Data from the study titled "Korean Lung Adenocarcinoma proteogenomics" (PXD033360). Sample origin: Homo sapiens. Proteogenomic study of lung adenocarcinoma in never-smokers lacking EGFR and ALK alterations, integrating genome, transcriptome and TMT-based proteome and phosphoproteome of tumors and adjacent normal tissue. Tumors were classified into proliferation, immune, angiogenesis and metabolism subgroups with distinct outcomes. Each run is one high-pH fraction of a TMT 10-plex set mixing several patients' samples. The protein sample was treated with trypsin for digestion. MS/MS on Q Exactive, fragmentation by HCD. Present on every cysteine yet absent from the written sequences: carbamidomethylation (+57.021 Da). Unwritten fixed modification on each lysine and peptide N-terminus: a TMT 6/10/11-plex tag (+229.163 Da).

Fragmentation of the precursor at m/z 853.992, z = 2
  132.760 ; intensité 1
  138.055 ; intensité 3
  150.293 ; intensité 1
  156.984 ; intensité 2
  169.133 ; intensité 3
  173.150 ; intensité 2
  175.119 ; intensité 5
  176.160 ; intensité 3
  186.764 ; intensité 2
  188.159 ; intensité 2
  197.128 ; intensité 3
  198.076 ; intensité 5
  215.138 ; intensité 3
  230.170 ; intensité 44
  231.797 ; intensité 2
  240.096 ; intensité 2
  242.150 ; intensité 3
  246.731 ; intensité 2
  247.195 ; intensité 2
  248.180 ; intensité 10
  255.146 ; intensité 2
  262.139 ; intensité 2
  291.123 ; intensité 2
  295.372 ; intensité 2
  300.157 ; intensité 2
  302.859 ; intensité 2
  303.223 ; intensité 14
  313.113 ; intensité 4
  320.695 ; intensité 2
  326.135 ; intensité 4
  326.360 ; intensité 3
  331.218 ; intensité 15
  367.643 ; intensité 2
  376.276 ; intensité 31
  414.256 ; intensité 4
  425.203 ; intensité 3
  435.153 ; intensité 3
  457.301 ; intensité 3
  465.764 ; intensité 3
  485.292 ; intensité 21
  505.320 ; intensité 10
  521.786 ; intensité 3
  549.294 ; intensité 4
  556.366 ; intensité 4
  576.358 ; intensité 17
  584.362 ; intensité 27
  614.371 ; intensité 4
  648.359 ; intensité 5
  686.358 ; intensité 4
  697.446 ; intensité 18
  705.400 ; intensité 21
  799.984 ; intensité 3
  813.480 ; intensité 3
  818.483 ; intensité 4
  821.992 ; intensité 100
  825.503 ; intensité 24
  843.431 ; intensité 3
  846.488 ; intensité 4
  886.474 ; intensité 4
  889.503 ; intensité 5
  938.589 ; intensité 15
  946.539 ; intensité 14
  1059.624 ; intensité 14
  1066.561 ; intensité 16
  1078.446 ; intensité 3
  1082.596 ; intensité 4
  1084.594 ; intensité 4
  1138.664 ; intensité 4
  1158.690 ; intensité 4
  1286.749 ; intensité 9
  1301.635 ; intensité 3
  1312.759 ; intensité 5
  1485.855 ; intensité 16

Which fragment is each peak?
376.276 is y1 +K | 505.320 is y2 +E | 576.358 is y3 +A | 705.400 is y4 +E | 818.483 is y5 +I | 946.539 is y6 +Q | 1059.624 is y7 +L | 1158.690 is y8 +V | 331.218 is b1 +T | 549.294 is b3 +M[Oxidation]A | 648.359 is b4 +V | 889.503 is b6 +LQ | 414.256 is b2-CH4SO | 485.292 is b3-CH4SO | 584.362 is b4-CH4SO | 697.446 is b5-CH4SO | 825.503 is b6-CH4SO | 938.589 is b7-CH4SO | 1138.664 is b9-CH4SO | 303.223 is a1 | 821.992 is precursor-CH4SO(2+) | 230.170 is tag ion

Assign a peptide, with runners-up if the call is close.
TM[Oxidation]AVLQIEAEK
P(correct): 99%

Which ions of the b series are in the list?
b1, b3, b4 and b6.

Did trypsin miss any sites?
No.

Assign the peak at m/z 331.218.
m/z 331.218 is labelled b1, which refers to the first residue (T), charge 1+.